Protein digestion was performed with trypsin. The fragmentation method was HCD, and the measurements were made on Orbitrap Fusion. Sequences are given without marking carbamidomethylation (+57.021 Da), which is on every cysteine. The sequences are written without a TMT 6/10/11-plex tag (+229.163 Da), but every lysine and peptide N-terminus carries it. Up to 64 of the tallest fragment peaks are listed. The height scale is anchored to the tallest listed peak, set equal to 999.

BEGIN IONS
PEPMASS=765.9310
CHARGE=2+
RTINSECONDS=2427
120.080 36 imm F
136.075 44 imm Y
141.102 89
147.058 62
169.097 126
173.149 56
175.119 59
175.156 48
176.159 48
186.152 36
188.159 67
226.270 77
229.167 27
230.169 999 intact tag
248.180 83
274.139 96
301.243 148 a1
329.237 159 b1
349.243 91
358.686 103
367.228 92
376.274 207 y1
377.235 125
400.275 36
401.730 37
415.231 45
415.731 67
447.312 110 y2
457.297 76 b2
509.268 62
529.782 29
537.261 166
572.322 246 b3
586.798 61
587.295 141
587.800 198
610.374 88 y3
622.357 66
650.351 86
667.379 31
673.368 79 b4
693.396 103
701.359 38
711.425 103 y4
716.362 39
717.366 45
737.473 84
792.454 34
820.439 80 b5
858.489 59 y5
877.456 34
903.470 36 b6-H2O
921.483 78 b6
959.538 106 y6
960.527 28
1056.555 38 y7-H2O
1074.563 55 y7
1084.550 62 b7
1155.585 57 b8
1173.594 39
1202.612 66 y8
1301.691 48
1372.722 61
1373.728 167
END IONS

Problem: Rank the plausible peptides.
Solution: VQDTFTYAK (prob. 99%)

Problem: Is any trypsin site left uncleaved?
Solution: There are none.

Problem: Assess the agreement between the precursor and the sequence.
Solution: m/z (calc) = 765.9320; error = -1.4 ppm.